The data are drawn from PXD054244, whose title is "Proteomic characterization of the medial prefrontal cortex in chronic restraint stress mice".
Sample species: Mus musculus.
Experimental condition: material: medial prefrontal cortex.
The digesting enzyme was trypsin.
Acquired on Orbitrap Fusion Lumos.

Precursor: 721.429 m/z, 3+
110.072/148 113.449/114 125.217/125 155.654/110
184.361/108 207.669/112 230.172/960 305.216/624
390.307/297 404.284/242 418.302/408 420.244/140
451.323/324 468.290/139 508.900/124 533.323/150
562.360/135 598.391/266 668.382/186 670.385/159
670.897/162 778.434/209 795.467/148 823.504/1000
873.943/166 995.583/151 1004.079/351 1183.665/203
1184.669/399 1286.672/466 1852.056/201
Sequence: [TMTpro]-ISGSEK[TMTpro]EPQFK[TMTpro]
Estimated confidence: confident
PTMs: a TMTpro tag on the N-terminus, a TMTpro tag on K6 and a TMTpro tag on K11
Molecular formula: C79[13C]21H163N17[15N]6O28
Calculated monoisotopic mass: 2161.2565 Da
Cleavages seen: 6 of 10
Organism: Mus musculus
Measured neutral mass: 2161.265 Da
Order not fixed by the main ion series: S2-G3, S4-E5, K6-E7, P8-Q9
Assignments: 305.216 -> intact tag | 390.307 -> a1 | 418.302 -> b1 | 451.323 -> y1 | 562.360 -> b3 | 598.391 -> y2 | 670.385 -> b7++ | 778.434 -> b5 | 823.504 -> y4